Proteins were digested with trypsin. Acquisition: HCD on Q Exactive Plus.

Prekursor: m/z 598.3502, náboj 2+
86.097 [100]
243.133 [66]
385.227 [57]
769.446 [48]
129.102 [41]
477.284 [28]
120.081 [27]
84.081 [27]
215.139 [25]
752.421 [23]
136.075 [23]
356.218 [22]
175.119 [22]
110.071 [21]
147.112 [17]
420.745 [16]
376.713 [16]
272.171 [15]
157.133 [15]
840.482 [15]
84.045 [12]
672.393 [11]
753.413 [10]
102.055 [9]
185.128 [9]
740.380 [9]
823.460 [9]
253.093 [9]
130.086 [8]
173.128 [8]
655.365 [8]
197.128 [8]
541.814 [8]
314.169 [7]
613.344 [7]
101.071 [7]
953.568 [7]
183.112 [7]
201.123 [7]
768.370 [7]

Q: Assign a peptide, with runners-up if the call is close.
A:
* LEIAPPFRPR (prob. 0.99)

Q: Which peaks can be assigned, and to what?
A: 84.045 -> Imm-E-18, 86.097 -> Imm-L/I, 102.055 -> Imm-E, 120.081 -> Imm-F, 157.133 -> int. IA-28, 175.119 -> y1, 185.128 -> int. IA, 215.139 -> a2, 243.133 -> b2, 272.171 -> y2, 314.169 -> int. EIA, 356.218 -> b3, 376.713 -> y6-17^2+, 385.227 -> y6^2+, 420.745 -> y7^2+, 477.284 -> y8^2+, 541.814 -> y9^2+, 655.365 -> y5-17, 672.393 -> y5, 752.421 -> y6-17, 769.446 -> y6, 823.460 -> y7-17, 840.482 -> y7, 953.568 -> y8

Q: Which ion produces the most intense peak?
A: mz=86.097; ion=Imm-L/I; description=the immonium ion of leucine or isoleucine

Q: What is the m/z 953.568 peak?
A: Peak at m/z 953.568, assigned y8: the last 8 residues (IAPPFRPR), charge 1+.

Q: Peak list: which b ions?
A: b2 and b3.

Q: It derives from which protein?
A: Protein kinase C gamma type (Prkcg, P63318), residues 625 to 634.